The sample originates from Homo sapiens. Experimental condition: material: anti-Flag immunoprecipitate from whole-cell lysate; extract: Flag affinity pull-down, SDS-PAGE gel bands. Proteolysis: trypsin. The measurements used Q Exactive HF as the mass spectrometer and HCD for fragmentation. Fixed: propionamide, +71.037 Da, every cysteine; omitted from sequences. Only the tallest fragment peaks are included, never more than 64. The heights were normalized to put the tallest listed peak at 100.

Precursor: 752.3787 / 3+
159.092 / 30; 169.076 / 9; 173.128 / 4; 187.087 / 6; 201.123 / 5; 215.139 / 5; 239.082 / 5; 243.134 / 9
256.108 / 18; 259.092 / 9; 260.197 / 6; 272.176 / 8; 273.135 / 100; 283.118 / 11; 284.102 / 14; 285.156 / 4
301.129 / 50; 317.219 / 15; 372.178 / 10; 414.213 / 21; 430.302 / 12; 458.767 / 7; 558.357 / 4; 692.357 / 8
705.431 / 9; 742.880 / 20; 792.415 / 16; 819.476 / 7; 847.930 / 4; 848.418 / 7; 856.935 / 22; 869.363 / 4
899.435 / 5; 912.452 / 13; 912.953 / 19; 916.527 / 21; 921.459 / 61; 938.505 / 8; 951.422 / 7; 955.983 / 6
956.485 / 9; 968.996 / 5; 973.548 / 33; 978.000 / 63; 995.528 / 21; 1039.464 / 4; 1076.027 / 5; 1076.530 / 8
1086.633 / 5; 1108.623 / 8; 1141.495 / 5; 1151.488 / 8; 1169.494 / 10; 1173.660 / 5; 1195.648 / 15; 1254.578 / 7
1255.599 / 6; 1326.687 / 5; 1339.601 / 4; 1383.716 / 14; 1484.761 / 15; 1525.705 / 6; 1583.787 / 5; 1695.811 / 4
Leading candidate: unassigned